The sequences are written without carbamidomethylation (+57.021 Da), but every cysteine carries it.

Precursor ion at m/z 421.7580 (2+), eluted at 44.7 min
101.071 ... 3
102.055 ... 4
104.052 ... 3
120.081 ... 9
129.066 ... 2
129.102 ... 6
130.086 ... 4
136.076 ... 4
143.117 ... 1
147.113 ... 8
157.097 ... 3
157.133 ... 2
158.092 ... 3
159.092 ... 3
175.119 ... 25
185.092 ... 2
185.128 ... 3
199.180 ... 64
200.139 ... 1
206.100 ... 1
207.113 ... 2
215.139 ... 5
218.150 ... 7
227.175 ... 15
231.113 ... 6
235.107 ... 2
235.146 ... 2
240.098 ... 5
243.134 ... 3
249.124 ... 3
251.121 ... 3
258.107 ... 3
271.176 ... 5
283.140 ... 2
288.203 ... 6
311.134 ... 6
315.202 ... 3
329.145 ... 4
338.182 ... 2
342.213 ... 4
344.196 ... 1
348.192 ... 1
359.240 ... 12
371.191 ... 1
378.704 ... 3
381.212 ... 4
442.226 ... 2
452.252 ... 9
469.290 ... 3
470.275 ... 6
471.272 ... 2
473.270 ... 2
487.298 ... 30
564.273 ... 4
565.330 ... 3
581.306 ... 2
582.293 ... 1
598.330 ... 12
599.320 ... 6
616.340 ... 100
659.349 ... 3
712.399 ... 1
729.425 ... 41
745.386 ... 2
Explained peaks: 101.071 (imm Q); 102.055 (imm E); 157.133 (AL-CO internal); 158.092 (y1-NH3); 175.119 (y1); 185.128 (AL internal); 199.180 (a2); 215.139 (LE-CO internal); 227.175 (b2); 240.098 (EQ-H2O internal); 243.134 (LE internal); 258.107 (EQ internal); 271.176 (y2-NH3); 288.203 (y2); 311.134 (EQA-H2O internal); 329.145 (EQA internal); 342.213 (y3-NH3); 359.240 (y3); 371.191 (LEQ internal); 442.226 (LEQA internal); 469.290 (y4-H2O); 470.275 (y4-NH3); 487.298 (y4); 598.330 (y5-H2O); 599.320 (y5-NH3); 616.340 (y5); 712.399 (y6-NH3); 729.425 (y6)
Sequence: LLEQALR (99%)
PTMs: none
Elemental formula: C37H67N11O11
Calculated mass: 841.5022 Da
Precursor error: -0.8 ppm
Share of listed intensity explained: 76%
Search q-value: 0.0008
Taxon: Cupriavidus metallidurans

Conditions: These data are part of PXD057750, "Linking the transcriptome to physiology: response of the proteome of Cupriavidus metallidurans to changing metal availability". Derived from Cupriavidus metallidurans CH34. Recorded for this sample: medium: Tris-buffered mineral salt medium with sodium gluconate. The protease used was trypsin. Acquisition details: instrument Orbitrap Exploris 480, fragmentation HCD.